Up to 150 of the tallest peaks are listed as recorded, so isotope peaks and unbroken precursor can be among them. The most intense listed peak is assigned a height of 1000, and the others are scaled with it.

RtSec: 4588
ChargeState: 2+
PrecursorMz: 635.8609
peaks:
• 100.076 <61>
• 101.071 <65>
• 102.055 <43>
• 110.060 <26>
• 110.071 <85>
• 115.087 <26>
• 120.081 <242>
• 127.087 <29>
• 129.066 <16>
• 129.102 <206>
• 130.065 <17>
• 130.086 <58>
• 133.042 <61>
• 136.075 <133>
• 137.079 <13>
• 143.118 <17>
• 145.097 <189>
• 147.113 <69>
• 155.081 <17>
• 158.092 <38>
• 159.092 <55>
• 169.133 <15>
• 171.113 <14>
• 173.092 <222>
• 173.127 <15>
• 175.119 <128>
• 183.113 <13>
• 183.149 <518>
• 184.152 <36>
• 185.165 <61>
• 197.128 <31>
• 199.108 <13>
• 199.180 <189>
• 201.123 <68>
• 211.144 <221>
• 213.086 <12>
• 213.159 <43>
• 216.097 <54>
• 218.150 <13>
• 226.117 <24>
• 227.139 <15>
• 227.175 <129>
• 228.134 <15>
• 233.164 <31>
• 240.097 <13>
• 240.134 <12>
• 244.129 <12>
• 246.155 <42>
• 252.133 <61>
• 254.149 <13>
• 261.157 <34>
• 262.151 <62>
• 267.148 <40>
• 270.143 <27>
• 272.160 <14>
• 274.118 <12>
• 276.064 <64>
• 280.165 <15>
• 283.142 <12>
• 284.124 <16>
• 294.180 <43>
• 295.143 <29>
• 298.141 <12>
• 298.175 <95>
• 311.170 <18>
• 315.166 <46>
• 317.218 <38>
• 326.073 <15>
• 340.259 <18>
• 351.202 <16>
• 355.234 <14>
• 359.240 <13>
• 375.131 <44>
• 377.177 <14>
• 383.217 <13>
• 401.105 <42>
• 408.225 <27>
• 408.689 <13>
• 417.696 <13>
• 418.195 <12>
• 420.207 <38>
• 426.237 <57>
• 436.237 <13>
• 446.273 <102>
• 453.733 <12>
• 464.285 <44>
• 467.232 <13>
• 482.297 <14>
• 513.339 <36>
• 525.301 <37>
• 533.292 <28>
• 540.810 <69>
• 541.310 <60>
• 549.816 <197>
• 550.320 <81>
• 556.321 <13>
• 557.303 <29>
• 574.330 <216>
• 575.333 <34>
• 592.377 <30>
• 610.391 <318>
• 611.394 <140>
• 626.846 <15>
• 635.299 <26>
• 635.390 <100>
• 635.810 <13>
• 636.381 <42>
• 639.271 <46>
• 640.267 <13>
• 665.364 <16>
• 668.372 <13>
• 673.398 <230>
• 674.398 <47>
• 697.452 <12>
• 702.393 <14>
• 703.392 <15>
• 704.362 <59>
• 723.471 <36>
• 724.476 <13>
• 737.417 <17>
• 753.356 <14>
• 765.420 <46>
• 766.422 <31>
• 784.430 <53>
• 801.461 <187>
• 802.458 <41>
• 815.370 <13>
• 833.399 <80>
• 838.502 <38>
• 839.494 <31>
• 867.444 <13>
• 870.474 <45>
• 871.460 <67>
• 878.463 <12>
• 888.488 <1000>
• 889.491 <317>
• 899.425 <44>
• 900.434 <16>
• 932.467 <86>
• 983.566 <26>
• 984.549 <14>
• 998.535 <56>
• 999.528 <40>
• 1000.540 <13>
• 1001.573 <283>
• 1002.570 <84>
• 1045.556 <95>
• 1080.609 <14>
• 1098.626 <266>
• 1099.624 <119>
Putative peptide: ATPLSQVQSLAR
Confidence: secure
Mods: none
Formula: C54H95N17O18
Mass error: +2.5 ppm
Intensity explained: 58%
Backbone bonds with an ion: 10 of 11
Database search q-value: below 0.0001
Observed mass: 1269.707 Da
Residues whose order the peaks leave open: A1-T2
Peaks accounted for: 101.071 immonium Q, 145.097 a2, 155.081 b2-H2O, 158.092 y1-NH3, 171.113 TP-CO internal, 173.092 b2, 173.127 LS-CO internal, 175.119 y1, 183.113 LS-H2O internal, 183.149 PL-CO internal, 184.152 PL-CO internal iso1, 199.108 TP internal, 201.123 LS internal, 211.144 PL internal, 216.097 SQ internal, 228.134 QV internal, 246.155 y2, 252.133 b3-H2O, 270.143 b3, 280.165 PLS-H2O internal, 298.175 PLS internal, 315.166 SQV internal, 359.240 y3, 426.237 PLSQ internal, 436.237 y8-NH3^2, 446.273 y4, 525.301 PLSQV internal, 540.810 y10-H2O^2, 541.310 y10-H2O^2 iso1, 549.816 y10^2, 550.320 y10^2 iso1, 556.321 y5-H2O, 557.303 y5-NH3, 574.330 y5, 575.333 y5 iso1, 673.398 y6, 674.398 y6 iso1, 784.430 y7-NH3, 801.461 y7, 802.458 y7 iso1, 870.474 y8-H2O, 871.460 y8-NH3, 888.488 y8, 889.491 y8 iso1, 983.566 y9-H2O, 984.549 y9-NH3, 1001.573 y9, 1002.570 y9 iso1, 1080.609 y10-H2O, 1098.626 y10, 1099.624 y10 iso1
Probably mixed in: TAVC[Carbamidomethyl]DIPPVGLK [z=2] - 147.113 y1, 272.160 b3, 317.218 y3, 513.339 y5, 610.391 y6, 723.471 y7, 838.502 y8, 998.535 y9

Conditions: The sample was prepared from Mytilus edulis. Conditions of this sample: material: digestive gland mitochondria; extract: phosphoprotein enrichment; treatment: hypoxia-reoxygenation (10 min anoxia, 15 min reoxygenation). The protease used was trypsin. Measurements were performed with Q Exactive as the instrument.